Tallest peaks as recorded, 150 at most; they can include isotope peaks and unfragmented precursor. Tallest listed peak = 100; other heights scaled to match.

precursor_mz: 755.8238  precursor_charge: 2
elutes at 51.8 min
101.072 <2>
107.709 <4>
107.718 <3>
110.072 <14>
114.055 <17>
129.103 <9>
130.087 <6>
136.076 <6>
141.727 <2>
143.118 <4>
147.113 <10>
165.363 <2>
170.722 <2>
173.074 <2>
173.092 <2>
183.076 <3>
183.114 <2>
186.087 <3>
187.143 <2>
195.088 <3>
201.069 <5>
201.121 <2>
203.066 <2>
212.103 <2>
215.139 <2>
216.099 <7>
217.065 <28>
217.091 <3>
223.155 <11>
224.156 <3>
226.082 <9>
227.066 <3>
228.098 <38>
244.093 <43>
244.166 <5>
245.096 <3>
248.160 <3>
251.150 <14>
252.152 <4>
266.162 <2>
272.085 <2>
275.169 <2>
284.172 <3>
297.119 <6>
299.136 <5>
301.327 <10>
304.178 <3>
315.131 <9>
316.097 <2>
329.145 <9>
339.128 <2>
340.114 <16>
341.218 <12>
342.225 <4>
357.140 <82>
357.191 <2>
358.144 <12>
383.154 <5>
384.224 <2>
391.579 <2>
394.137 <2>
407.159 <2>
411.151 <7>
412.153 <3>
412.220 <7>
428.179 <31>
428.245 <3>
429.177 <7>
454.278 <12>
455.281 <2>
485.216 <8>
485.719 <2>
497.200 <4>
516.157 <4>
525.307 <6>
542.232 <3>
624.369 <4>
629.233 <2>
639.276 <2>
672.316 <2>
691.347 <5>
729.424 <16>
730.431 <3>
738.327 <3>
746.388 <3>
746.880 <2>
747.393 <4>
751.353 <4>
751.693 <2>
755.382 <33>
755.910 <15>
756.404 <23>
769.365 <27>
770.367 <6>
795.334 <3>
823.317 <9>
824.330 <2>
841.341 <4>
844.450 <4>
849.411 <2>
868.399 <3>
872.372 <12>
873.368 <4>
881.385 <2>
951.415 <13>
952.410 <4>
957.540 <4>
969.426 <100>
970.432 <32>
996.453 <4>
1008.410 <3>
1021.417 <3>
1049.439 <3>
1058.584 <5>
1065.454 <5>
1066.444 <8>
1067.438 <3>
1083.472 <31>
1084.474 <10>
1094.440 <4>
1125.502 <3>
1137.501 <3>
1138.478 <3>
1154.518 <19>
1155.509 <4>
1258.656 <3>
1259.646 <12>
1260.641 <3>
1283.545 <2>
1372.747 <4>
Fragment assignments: 147.113 y1 +K, 284.172 y2 +H, 454.278 y4 +IG, 672.316 y6 +CD, 769.365 y7 +P, 872.372 y8 +C, 969.426 y9 +P, 485.216 y9^2, 1083.472 y10 +N, 542.232 y10^2, 1154.518 y11 +A, 1283.545 y12 +E, 114.055 b1 +[Acetyl]-A, 228.098 b2 +N, 357.140 b3 +E, 428.179 b4 +A, 639.276 b6 +NP, 129.103 y1-H2O, 130.087 y1-NH3, 266.162 y2-H2O, 751.353 y7-H2O, 951.415 y9-H2O, 1065.454 y10-H2O, 1066.444 y10-NH3, 339.128 b3-H2O, 340.114 b3-NH3, 411.151 b4-NH3, 329.145 a3, 173.074 internal PC-CO, 186.087 internal AN, 195.088 internal GH, 201.069 internal PC, 212.103 internal NP, 216.099 internal NE-CO, 226.082 internal NE-H2O, 244.093 internal NE, 297.119 internal NEA-H2O, 315.131 internal NEA, 316.097 internal PCD, 429.177 internal PCDI, 516.157 internal PCPCD, 110.072 immonium H, 245.096 internal NE+i, 358.144 b3+i, 412.153 b4-NH3+i, 455.281 y4+i, 485.719 y9^2+i, 770.367 y7+i, 873.368 y8+i, 970.432 y9+i, 1067.438 y10-NH3+i, 1084.474 y10+i
Rank 1: [Acetyl]-ANEANPCPCDIGHK (high, 99%)
Molecular formula: C61H95N19O22S2 | Monoisotopic mass: 1509.6340 Da | Precursor mass error: -0.7 ppm | Cleavages seen: 11 of 13 | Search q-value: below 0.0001 | From protein: Carboxymethylenebutenolidase homolog (Cmbl, Q8R1G2) | Location: 2-15 | Organism: Mus musculus

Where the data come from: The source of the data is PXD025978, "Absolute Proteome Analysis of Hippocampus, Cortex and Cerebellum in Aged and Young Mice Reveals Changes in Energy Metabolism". Origin (species): Mus musculus. Recorded for this sample: strain: C57BL/10J; extract: SDS lysate, MED FASP LysC and trypsin digest. Proteins were cut into peptides with trypsin. For these measurements the instrument was Q Exactive HF and fragmentation was done by HCD.